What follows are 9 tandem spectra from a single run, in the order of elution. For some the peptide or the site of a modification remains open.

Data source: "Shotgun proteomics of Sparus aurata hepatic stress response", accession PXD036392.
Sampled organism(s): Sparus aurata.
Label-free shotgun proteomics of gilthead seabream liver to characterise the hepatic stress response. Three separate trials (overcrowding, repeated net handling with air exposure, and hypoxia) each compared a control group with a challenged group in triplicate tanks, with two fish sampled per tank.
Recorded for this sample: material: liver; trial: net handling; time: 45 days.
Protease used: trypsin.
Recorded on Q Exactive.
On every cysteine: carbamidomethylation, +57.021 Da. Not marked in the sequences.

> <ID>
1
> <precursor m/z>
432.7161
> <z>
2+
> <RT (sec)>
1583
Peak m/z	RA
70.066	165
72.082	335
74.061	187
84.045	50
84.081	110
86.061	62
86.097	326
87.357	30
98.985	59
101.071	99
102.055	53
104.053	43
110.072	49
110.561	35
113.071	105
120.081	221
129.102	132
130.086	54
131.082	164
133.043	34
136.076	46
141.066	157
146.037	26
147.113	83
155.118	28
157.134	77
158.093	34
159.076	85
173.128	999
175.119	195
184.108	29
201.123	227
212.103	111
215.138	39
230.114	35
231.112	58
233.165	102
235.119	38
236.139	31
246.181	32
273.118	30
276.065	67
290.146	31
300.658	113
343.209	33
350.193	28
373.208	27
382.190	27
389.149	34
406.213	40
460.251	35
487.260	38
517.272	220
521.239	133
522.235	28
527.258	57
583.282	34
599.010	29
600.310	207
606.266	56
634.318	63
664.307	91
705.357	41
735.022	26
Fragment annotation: 175.119 y1 +R, 290.146 y2 +D, 460.251 y4 +GL, 517.272 y5 +G, 664.307 y6 +M[Oxidation], 382.190 y7++ +V, 201.123 b2 +TV, 158.093 y1-NH3, 273.118 y2-NH3, 600.310 y6-CH4SO, 350.193 y7-CH4SO++, 74.061 a1, 173.128 a2, 72.082 V immonium, 86.097 L/I immonium, 104.053 M immonium
Candidate: TVM[Oxidation]GGLDR, confident

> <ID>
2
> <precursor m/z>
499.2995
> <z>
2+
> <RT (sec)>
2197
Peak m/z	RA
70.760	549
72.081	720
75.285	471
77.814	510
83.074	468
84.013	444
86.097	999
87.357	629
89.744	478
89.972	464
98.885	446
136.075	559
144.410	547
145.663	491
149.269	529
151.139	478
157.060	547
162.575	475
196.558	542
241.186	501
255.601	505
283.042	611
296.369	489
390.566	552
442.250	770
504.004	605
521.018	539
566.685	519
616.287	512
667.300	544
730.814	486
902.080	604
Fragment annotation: 157.060 b1 +[Acetyl]-N, 72.081 V immonium
Candidate: [Acetyl]-NAAVRAVVR, tentative

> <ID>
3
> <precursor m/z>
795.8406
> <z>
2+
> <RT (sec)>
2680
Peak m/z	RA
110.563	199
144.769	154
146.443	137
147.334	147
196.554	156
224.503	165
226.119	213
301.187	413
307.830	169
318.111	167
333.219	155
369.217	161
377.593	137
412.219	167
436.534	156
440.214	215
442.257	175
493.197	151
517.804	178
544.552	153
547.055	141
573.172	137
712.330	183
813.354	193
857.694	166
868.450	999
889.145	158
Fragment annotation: 301.187 y3 +PGK, 868.450 y8, 318.111 b3 +MAD, 412.219 y4-NH3, 440.214 internal-PQVD
Candidate: MADCGGMPQVDQPGK, tentative

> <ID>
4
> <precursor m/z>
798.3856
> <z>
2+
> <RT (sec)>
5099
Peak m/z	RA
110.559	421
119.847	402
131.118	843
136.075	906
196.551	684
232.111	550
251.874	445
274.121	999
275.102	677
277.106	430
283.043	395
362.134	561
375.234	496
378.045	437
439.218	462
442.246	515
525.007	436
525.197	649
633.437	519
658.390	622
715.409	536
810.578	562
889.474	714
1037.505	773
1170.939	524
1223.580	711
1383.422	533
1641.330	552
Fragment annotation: 439.218 y3 +YEK, 1223.580 y11, 274.121 b2 +LC, 136.075 Y immonium
Candidate: LCVEEDGGALLYEK, tentative

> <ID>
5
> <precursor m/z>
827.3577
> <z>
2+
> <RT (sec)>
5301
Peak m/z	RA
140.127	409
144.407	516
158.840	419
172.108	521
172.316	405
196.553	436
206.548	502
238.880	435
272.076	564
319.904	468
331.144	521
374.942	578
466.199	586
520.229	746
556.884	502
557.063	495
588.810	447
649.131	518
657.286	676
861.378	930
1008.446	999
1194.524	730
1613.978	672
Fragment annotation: 520.229 y5, 657.286 y6 +H, 861.378 y8 +GF, 1008.446 y9 +F, 1194.524 y10 +W, 331.144 b3 +QAM, 172.108 a2
Candidate: QAMEWFGFHGGACR, fairly confident

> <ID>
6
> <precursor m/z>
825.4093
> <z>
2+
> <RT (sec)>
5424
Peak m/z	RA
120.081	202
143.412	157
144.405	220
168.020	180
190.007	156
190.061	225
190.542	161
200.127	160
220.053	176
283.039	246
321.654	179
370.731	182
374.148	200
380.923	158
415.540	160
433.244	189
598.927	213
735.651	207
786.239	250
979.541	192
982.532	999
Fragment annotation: 433.244 y5, 982.532 y10, 374.148 b5, 120.081 F immonium
Candidate: GGMGAFFPTLTHTGGAK, tentative

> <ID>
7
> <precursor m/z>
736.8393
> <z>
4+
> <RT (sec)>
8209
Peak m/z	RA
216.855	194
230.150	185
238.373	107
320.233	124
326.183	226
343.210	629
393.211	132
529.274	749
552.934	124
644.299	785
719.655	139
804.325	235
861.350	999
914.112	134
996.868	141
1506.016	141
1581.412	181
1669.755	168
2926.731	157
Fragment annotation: 343.210 y3 +PAR, 529.274 y5 +GE, 644.299 y6 +D, 804.325 y7 +C, 861.350 y8 +G, 230.150 b2 +TK, 326.183 y3-NH3
Candidate: TKPVSYLFDMTHLSNYWGCDGEPAR, fairly confident

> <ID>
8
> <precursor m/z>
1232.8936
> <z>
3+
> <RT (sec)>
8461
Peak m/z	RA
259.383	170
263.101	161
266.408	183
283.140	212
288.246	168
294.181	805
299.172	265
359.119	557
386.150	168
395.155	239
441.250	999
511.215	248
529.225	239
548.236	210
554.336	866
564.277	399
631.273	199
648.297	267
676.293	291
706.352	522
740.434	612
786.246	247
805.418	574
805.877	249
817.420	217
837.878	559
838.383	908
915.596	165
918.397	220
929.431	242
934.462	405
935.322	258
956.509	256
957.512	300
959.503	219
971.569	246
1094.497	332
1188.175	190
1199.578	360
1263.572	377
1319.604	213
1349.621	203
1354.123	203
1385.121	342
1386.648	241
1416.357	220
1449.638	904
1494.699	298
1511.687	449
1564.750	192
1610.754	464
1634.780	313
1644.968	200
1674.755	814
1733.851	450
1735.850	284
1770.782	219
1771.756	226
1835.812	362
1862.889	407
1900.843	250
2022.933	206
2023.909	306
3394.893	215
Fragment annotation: 294.181 y2 +FK, 441.250 y3 +F, 554.336 y4 +L, 740.434 y6 +SV, 956.509 y8 +TD, 1263.572 y10 +CM[Oxidation], 1449.638 y12 +GE, 1674.755 y14 +PQ, 837.878 y14++, 299.172 b3 +GIQ, 529.225 b5 +DD, 676.293 b6 +F, 929.431 b9 +PGV, 1634.780 b16, 1733.851 b17 +V, 1862.889 b18 +E, 2022.933 b19 +C, 1199.578 y10-CH4SO, 1610.754 y14-CH4SO, 805.877 y14-CH4SO++, 1770.782 y15-CH4SO, 511.215 b5-H2O, 648.297 a6, 263.101 internal-DF, 283.140 internal-PQG, 359.119 internal-QDD, 386.150 internal-CPQ, 564.277 internal-PTHLD, 838.383 y14++ isotope, 957.512 y8 isotope
Candidate: GIQDDFPGVPTHLDAAVECPQGECM[Oxidation]TDSVLFFK, fairly confident

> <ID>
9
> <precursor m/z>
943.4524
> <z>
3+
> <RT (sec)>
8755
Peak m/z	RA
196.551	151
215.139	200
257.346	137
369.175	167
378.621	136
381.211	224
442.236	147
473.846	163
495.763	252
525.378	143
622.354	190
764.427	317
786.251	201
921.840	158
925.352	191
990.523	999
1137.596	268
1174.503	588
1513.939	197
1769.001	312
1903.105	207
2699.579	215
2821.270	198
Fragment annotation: 381.211 y3 +AYK, 622.354 y5 +QI, 764.427 y7 +AA, 990.523 y9 +PE, 495.763 y9++, 1137.596 y10 +F, 215.139 b2 +TL, 1174.503 b11, 369.175 internal-PEAA
Candidate: TLLNLCGGDDDLAGEFFPEAAQIAYK, fairly confident